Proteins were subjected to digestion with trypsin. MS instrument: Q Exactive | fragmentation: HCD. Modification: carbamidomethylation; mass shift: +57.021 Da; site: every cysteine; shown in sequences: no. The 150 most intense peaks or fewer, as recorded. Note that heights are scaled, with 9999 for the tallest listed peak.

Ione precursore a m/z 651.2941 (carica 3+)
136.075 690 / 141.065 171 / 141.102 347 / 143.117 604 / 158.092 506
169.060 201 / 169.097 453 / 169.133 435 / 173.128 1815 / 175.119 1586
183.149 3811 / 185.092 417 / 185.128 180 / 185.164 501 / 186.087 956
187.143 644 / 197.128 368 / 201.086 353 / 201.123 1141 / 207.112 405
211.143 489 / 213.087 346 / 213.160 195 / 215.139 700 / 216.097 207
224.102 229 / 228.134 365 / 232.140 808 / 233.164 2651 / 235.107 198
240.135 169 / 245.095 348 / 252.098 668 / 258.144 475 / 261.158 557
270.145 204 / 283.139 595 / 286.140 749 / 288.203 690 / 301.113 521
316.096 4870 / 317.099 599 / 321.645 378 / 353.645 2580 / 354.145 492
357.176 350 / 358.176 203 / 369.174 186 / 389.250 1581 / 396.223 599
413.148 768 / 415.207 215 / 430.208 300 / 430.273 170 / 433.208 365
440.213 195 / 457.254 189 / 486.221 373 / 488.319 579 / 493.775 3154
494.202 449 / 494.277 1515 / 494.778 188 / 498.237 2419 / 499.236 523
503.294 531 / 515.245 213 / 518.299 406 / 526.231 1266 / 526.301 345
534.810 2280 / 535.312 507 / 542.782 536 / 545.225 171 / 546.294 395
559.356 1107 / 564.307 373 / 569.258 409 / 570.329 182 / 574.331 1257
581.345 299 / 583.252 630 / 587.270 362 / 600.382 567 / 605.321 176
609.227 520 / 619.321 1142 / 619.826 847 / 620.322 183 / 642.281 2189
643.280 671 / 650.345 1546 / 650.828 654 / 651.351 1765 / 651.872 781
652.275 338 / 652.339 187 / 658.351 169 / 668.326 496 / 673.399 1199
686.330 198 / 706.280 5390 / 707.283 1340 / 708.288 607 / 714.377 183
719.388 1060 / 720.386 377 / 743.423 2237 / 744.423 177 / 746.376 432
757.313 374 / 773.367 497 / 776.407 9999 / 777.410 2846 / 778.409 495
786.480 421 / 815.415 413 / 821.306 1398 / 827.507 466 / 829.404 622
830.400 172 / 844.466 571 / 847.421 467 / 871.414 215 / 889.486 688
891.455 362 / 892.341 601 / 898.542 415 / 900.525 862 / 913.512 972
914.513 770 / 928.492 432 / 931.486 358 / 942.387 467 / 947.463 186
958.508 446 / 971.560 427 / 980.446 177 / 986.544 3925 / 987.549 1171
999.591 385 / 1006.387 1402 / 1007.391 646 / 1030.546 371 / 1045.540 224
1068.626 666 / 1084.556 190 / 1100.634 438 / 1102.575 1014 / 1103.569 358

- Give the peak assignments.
  y1 +R at 175.12, y2 +G at 232.14, y4 +M(+15.99)D at 494.20, y5 +D at 609.23, y6 +P at 706.28, y6²⁺ at 353.65, y7 +D at 821.31, y8 +A at 892.34, y9 +N at 1006.39, y15³⁺ at 526.23, b2 +FI at 261.16, b4 +N(+0.98)G at 433.21, b5 +I at 546.29, b7 +AE at 746.38, b8 +T at 847.42, y1-NH3 at 158.09, y6-CH4SO at 642.28, y6-CH4SO²⁺ at 321.65, y7-CH4SO at 757.31, y9-CH4SO at 942.39, b8-H2O at 829.40, a2 at 233.16, a5 at 518.30, internal IN(+0.98)G at 286.14, internal NAD at 301.11, internal N(+0.98)GIA at 357.18, y6²⁺ M+1 at 354.15, y6-CH4SO M+1 at 643.28, y6 M+1 at 707.28, y6 M+2 at 708.29, b8-H2O M+1 at 830.40, y9 M+1 at 1007.39

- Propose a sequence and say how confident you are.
  * FIN(+0.98)GIAETVNADPDM(+15.99)DGR, probability 0.95